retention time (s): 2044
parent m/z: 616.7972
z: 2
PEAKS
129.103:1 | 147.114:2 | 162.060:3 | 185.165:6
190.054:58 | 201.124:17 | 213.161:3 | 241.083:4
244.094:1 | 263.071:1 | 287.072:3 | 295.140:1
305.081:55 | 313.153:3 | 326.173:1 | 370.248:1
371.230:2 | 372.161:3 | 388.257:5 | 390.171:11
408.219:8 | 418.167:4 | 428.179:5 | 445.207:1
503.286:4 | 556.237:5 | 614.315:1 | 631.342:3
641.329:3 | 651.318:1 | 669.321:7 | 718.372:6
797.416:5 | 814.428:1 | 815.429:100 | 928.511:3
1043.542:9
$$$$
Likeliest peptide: [Acetyl]-M[Oxidation]DIPSQDQLK
Estimated probability: 99%
Mass error: +3.6 ppm
Intensity explained: 90%
Cleavages seen: 8 of 9
Protein match: Protein Mdm4 (MDM4, O15151)
Location: 128-137
Organism: Homo sapiens
Assigned peaks: y1 = 147.114, y3 = 388.257, y4 = 503.286, y5 = 631.342, y6 = 718.372, y7 = 815.429, y7^2+ = 408.219, y8 = 928.511, y9 = 1043.542, b1 = 190.054, b2 = 305.081, b3 = 418.167, y1-18 = 129.103, y3-18 = 370.248, y3-17 = 371.230, y5-17 = 614.315, y7-18 = 797.416, b2-64 = 241.083, b2-18 = 287.072, a1 = 162.060, a3 = 390.171, int. QD = 244.094, int. PSQ-18 = 295.140, int. PSQ = 313.153, int. DIP = 326.173, int. PSQD = 428.179, int. PSQDQ = 556.237, int. PSQDQL = 669.321

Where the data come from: In terms of species, the sample is from Homo sapiens. Fragmented by HCD.